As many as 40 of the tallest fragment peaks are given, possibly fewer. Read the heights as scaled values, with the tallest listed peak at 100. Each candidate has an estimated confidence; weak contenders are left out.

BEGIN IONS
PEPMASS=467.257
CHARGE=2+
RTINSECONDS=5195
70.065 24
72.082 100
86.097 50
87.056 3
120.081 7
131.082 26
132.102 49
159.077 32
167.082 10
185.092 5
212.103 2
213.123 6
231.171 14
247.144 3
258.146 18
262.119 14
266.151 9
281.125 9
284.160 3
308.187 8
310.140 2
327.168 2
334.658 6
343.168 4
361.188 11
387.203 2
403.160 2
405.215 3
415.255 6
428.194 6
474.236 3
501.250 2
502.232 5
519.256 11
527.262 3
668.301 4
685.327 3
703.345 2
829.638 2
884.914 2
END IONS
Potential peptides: {"SAVFNPSVL": 0.99}
Backbone bonds with an ion: 6 of 8 | Source protein: Muscleblind-like protein 2 (MBNL2, Q5VZF2) | Residues whose order the peaks leave open: S1-A2, P6-S7
Assigned peaks:
70.065	immonium P
72.082	immonium V
86.097	immonium L/I
87.056	immonium N
120.081	immonium F
131.082	a2
132.102	y1
159.077	b2
167.082	PS-18 internal
185.092	PS internal
212.103	NP internal
231.171	y2
247.144	VF internal
258.146	b3
262.119	FN internal
266.151	PSV-18 internal
284.160	PSV internal
361.188	VFN internal
387.203	b4-18
405.215	b4
415.255	y4
501.250	b5-18
502.232	b5-17
519.256	b5
685.327	b7-18
703.345	b7

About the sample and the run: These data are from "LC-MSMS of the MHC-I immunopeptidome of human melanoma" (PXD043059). Sample from Homo sapiens. Sample conditions: extract: MHC class I immunoprecipitated peptides. Digestion enzyme: none used. Data acquired on orbitrap.